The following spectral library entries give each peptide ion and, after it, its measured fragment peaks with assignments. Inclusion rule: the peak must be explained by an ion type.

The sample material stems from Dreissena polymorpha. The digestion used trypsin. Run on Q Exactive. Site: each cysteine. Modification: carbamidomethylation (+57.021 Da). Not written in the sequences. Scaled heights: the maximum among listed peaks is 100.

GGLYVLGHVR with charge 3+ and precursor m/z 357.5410
peak 86.097 / 100 <immonium L/I>,
peak 87.056 / 7 <a2>,
peak 110.071 / 3 <immonium H>,
peak 115.051 / 4 <b2>,
peak 136.075 / 58 <immonium Y>,
peak 175.119 / 14 <y1>,
peak 195.088 / 3 <int GH>,
peak 206.127 / 5 <y3^2>,
peak 234.638 / 3 <y4^2>,
peak 235.144 / 30 <int YV-28>,
peak 249.160 / 6 <int LY-28>,
peak 263.138 / 6 <int YV>,
peak 274.187 / 4 <y2>,
peak 277.154 / 4 <int LY>,
peak 291.179 / 8 <y5^2>,
peak 308.172 / 4 <int LGH>,
peak 340.715 / 3 <y6^2>,
peak 411.247 / 3 <y3>,
peak 468.267 / 26 <y4>,
peak 581.351 / 37 <y5>,
peak 680.417 / 8 <y6>
How sure: near certain

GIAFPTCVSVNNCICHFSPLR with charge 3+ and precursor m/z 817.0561
peak 171.113 / 99 <b2>,
peak 175.119 / 24 <y1>,
peak 199.108 / 14 <int PT>,
peak 242.150 / 100 <b3>,
peak 262.086 / 10 <int TC>,
peak 341.128 / 28 <int PTC-18>,
peak 359.139 / 25 <int PTC>,
peak 385.255 / 24 <y3>,
peak 458.207 / 14 <int PTCV>,
peak 472.287 / 36 <y4>,
peak 619.354 / 23 <y5>,
peak 709.326 / 12 <y11^2>,
peak 756.418 / 25 <y6>,
peak 802.375 / 25 <y13^2>,
peak 851.917 / 11 <y14^2>,
peak 916.446 / 41 <y7>,
peak 931.926 / 14 <y15^2>,
peak 982.451 / 10 <y16^2>,
peak 1029.528 / 15 <y8>,
peak 1030.978 / 17 <y17^2>,
peak 1031.483 / 24 <y17^2+i>,
peak 1189.559 / 17 <y9>,
peak 1303.597 / 23 <y10>,
peak 1417.642 / 49 <y11>,
peak 1516.721 / 16 <y12>,
peak 1603.749 / 39 <y13>,
peak 1702.807 / 11 <y14>
How sure: near certain

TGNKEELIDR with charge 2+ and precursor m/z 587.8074
peak 84.045 / 15 <immonium E-18>,
peak 84.081 / 87 <immonium K-17>,
peak 86.097 / 29 <immonium L/I>,
peak 87.056 / 20 <immonium N>,
peak 131.082 / 13 <a2>,
peak 158.093 / 7 <y1-17>,
peak 159.077 / 28 <b2>,
peak 175.119 / 81 <y1>,
peak 273.119 / 19 <b3>,
peak 290.145 / 14 <y2>,
peak 451.750 / 20 <y7^2>,
peak 508.775 / 11 <y8^2>,
peak 516.319 / 28 <y4>,
peak 530.259 / 8 <b5>,
peak 579.298 / 32 <prec-17^2>,
peak 645.358 / 62 <y5>,
peak 756.378 / 10 <y6-18>,
peak 774.400 / 100 <y6>,
peak 902.493 / 29 <y7>
How sure: near certain

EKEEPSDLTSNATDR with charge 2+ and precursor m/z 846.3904
peak 175.119 / 17 <y1>,
peak 240.133 / 28 <b2-18>,
peak 300.119 / 11 <int PSD>,
peak 387.183 / 10 <b3>,
peak 764.347 / 11 <y7>,
peak 837.374 / 10 <prec-18^2>,
peak 877.438 / 11 <y8>,
peak 1079.483 / 9 <y10>,
peak 1176.549 / 100 <y11>,
peak 1305.591 / 13 <y12>,
peak 1434.637 / 10 <y13>
How sure: near certain

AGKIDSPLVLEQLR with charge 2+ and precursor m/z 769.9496
peak 175.119 / 20 <y1>,
peak 186.124 / 61 <int GK>,
peak 257.160 / 32 <b3>,
peak 342.249 / 7 <a4>,
peak 352.233 / 23 <b4-18>,
peak 370.244 / 47 <b4>,
peak 416.260 / 12 <y3>,
peak 485.272 / 20 <b5>,
peak 545.306 / 10 <y4>,
peak 572.302 / 15 <b6>,
peak 658.388 / 21 <y5>,
peak 705.915 / 8 <y12^2>,
peak 757.457 / 11 <y6>,
peak 760.942 / 8 <prec-18^2>,
peak 870.541 / 7 <y7>,
peak 967.593 / 96 <y8>,
peak 1054.625 / 78 <y9>,
peak 1151.651 / 4 <y10-18>,
peak 1169.652 / 100 <y10>,
peak 1282.737 / 49 <y11>
How sure: near certain